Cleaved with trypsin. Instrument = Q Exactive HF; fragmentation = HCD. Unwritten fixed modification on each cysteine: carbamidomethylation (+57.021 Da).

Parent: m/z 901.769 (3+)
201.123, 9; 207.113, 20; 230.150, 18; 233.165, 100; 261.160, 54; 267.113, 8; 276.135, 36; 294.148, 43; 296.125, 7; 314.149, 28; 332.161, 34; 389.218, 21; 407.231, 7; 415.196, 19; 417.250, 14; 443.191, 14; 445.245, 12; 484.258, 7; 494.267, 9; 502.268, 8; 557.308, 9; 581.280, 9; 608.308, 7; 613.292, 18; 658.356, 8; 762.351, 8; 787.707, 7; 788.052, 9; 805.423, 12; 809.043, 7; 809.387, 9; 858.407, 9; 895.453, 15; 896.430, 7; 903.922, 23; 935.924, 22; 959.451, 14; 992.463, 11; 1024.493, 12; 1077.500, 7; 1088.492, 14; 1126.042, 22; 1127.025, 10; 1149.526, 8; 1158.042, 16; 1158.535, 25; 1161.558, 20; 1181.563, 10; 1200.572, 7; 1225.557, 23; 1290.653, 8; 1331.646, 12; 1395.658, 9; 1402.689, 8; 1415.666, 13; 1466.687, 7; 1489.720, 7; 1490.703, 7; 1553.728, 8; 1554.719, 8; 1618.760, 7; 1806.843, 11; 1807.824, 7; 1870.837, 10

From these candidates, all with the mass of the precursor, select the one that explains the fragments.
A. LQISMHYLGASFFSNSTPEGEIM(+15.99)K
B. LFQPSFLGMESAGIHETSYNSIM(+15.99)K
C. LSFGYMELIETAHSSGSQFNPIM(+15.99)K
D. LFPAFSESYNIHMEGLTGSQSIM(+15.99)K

Choice B (LFQPSFLGMESAGIHETSYNSIM(+15.99)K). Matched b and y ions: 2 for A, 17 for B, 3 for C and 4 for D.

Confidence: 99%
Peak identities: 233.17 a2; 261.16 b2; 294.15 y2; 276.14 internal-FQ; 332.16 internal-PSF; 314.15 internal-PSF-H2O; 1158.54 y21++ M+1; 903.92 y17-CH4SO++; 1225.56 y10; 1126.04 y21-CH4SO++; 935.92 y17++; 389.22 b3; 1161.56 y10-CH4SO; 230.15 y2-CH4SO; 1158.04 y21++; 895.45 y8-CH4SO; 959.45 y8; 1088.49 y9; 445.25 internal-PSFL; 1024.49 y9-CH4SO; 1806.84 y17-CH4SO; 992.46 y18++; 1870.84 y17; 1395.66 y12; 494.27 y4; 201.12 internal-SI; 858.41 y7; 1554.72 y14 M+1; 502.27 internal-PSFLG; 1553.73 y14; 1402.69 y13-CH4SO; 1149.53 y21-NH3++; 608.31 y5; 1489.72 y14-CH4SO; 407.23 y3; 1466.69 y13